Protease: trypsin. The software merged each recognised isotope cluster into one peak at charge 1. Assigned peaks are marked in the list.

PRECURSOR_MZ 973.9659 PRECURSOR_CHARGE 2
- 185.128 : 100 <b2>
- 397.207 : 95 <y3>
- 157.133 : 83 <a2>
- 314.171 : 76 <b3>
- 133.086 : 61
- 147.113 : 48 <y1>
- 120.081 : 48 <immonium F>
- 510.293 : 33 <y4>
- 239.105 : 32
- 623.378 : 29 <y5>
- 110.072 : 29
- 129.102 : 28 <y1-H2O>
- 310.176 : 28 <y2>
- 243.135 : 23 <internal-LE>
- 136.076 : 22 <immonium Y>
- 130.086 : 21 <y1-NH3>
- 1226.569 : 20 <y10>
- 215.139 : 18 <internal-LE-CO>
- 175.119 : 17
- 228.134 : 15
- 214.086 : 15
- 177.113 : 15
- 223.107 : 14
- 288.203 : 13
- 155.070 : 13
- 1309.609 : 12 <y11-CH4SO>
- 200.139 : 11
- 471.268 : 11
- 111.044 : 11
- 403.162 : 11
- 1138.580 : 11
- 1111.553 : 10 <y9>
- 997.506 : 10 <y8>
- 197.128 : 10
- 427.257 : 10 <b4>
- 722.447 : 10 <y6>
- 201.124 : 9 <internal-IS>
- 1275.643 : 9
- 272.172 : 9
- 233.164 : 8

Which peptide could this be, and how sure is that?
ALELFM[Oxidation]DNC[Carbamidomethyl]DVLISYK (firm, 99%)

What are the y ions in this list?
y1, y2, y3, y4, y5, y6, y8, y9 and y10.